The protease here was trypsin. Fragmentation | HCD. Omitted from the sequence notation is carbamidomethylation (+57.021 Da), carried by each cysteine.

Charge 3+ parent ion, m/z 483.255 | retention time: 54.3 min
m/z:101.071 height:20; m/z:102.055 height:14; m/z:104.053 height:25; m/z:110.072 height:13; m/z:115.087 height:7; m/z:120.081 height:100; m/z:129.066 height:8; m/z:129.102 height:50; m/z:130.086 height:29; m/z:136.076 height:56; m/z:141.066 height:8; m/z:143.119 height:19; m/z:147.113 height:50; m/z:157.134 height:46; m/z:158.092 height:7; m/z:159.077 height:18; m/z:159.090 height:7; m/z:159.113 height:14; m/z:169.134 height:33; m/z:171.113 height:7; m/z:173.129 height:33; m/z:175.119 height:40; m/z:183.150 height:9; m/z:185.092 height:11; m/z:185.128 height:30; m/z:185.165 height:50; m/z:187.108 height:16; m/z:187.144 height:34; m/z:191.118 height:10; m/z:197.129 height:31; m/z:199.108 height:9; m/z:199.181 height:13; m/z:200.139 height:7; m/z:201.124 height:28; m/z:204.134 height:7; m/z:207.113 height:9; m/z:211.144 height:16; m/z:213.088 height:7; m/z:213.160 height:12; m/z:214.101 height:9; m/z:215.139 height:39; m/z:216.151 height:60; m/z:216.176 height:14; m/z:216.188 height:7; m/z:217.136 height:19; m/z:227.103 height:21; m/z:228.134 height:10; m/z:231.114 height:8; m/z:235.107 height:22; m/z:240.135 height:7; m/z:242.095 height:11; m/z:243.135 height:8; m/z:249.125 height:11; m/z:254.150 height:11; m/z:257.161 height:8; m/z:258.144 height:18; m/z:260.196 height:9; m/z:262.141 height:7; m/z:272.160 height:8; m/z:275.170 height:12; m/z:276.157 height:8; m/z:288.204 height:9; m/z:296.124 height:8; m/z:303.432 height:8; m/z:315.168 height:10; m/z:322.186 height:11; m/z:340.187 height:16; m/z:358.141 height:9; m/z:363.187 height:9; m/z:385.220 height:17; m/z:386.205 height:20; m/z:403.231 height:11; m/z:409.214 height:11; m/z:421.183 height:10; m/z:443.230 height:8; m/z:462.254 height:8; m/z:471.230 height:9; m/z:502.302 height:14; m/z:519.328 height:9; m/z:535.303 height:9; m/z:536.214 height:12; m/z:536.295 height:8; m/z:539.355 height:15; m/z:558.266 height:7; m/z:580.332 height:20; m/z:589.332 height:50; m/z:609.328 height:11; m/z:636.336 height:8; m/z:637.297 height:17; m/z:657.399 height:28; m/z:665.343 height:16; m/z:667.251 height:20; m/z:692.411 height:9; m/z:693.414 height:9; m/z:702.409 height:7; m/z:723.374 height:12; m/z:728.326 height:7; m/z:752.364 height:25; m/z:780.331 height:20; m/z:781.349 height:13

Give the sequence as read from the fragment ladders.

For the precursor at m/z 483.255 in charge state 3+, the neutral mass is 1446.743 Da.

y fragments, read from the C-terminus, starting with one water and one proton (19.018):
y1 147.113: +128.095 = K
y2 275.170: +128.057 = Q
y3 403.231: +128.061 = Q
y4 502.302: +99.071 = V
y5 589.332: +87.030 = S
y6 702.409: +113.077 = L/I
What is left from the last y ion to MH+: 745.34 = unidentified residues

The b ions, taken from the N-terminus, build up from a proton (1.007):
b? 358.141: +357.134 = unidentified residues
b? 471.230: +113.089 = L/I
b? 558.266: +87.036 = S

Across the two ladders, b 558.266 to the complement of y 702.409: 188.08 = a gap that could be S + T

Sequence with mass gaps: (357.134 Da)LS(188.08 Da)LSVQQK. Read L as L or I.

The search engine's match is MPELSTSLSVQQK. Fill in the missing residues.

357.134 = MPE (calculated 357.136)
188.08 = TS (calculated 188.080)
The peptide's calculated mass is 1446.739 Da.

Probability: 99%
Peak identities: 589.332 is y5 | 129.102 is y1-H2O | 147.113 is y1 | 130.086 is y1-NH3 | 104.053 is imm(M) | 386.205 is y3-NH3 | 101.071 is imm(Q) | 258.144 is y2-NH3 | 385.220 is y3-H2O | 502.302 is y4 | 102.055 is imm(E) | 275.170 is y2 | 403.231 is y3 | 471.230 is b4 | 358.141 is b3 | 257.161 is y2-H2O | 443.230 is a4 | 702.409 is y6 | 728.326 is b7-H2O | 558.266 is b5